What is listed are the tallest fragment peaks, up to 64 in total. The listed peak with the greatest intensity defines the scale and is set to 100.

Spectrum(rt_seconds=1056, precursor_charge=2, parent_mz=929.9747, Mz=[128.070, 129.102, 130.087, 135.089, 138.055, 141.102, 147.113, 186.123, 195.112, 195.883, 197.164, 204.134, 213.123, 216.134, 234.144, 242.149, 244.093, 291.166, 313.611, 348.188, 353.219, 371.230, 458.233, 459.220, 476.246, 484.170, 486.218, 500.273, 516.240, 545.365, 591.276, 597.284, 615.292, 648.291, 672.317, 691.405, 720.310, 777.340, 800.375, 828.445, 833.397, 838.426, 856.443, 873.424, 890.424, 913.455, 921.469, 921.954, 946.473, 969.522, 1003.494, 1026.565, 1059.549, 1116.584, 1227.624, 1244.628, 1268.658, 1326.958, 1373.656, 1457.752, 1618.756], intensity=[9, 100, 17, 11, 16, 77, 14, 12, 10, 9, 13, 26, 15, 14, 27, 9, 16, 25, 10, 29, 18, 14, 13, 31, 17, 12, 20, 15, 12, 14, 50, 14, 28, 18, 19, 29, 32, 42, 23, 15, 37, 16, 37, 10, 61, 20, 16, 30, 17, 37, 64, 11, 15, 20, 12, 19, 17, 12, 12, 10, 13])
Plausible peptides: {"KLEEDQIILE(cam)DQNSK": "65%", "KLEEDQIILED(cam)QNSK": "5%", "anything else": "30%"}
The fragments leave the site open.
Measured neutral mass: 1857.935 Da
Fragment ions for the first candidate:
129.102  y1-H2O
130.087  y1-NH3
147.113  y1
216.134  y2-H2O
234.144  y2
242.149  QI internal
244.093  DQ internal
348.188  y3
353.219  b3-H2O
371.230  b3
458.233  y4-H2O
459.220  y4-NH3
476.246  y4
486.218  EDQI internal
500.273  b4
591.276  y5
597.284  b5-H2O
615.292  b5
777.340  y6
800.375  y13-H2O(2+)
828.445  a7
838.426  b7-H2O
856.443  b7
890.424  y7
921.469  precursor-NH3(2+)
969.522  b8
1003.494  y8
1116.584  y9
1227.624  y10-NH3
1244.628  y10
1268.658  b10

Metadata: Biological source: Pteropus alecto. Experimental condition: strain: PaKi (bat kidney cell line); material: cell lysate immunoprecipitate; treatment: Sindbis virus (SINV-GFP) infection; dose: MOI 0.5; time: 24 h post infection; extract: J2 anti-dsRNA antibody pull-down. The peptides result from digestion with trypsin. Instrument: Q Exactive HF, HCD.